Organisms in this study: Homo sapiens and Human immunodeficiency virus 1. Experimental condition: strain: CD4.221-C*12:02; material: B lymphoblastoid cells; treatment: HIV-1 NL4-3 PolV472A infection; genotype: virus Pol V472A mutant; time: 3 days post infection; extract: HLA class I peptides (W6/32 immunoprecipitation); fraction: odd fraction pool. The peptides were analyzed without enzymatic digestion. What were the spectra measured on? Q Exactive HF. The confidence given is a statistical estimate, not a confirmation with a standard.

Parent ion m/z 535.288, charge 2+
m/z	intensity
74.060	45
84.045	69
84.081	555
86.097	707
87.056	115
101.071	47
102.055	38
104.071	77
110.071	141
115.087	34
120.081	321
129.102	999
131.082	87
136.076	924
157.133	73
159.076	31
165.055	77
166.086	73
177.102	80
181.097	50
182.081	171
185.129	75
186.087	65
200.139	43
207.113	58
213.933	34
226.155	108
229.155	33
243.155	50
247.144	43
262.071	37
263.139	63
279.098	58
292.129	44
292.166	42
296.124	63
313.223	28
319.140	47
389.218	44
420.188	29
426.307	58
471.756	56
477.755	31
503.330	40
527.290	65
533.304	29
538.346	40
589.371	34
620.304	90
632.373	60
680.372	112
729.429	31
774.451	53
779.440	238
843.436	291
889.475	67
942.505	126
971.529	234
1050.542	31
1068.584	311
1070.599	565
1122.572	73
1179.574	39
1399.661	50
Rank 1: IAKIYNANY
Probability: 0.99
Could also be: none found
Share of listed intensity explained: 35%
Bond coverage: 6 of 8
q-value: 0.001
Protein match: Protein FAM216A (FAM216A, Q8WUB2)
Residues: 117-125
Taxon: Homo sapiens
Precursor neutral mass: 1068.561 Da
Residues the ladder does not order: I1-A2, N6-A7
Peak assignments: 136.08 (imm Y), 86.10 (imm L/I), 84.08 (imm K-NH3), 182.08 (y1), 87.06 (imm N), 185.13 (b2), 157.13 (a2), 296.12 (y2), 426.31 (b4), 279.10 (y2-NH3), 774.45 (b7), 589.37 (b5), 313.22 (b3)